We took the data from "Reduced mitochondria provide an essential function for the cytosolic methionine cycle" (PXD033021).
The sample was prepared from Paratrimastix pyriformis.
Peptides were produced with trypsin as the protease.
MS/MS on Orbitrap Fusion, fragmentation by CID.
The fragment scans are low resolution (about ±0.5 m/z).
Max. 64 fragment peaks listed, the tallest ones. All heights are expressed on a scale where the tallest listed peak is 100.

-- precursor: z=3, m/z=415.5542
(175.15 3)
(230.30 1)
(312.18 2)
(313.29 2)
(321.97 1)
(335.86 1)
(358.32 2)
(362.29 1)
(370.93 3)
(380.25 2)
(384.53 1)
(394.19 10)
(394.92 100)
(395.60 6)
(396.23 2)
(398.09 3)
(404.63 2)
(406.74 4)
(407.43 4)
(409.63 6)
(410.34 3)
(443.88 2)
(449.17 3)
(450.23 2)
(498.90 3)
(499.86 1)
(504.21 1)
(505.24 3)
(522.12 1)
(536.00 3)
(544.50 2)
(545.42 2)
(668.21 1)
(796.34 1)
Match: [TMT6plex]-QFYQHHR (90%)
Modified residues: a TMT 6/10/11-plex tag on the N-terminus
Molecular formula: C54[13C]4H82N17[15N]O13
Theoretical neutral mass: 1243.6413 Da
Explained intensity: 13%
Organism: Paratrimastix pyriformis
Measured neutral mass: 1243.641 Da
Marked peaks: 175.15 (y1), 449.17 (y3), 370.93 (y5^2), 358.32 (b1), 505.24 (b2), 536.00 (b6^2), 409.63 (p-H2O^3)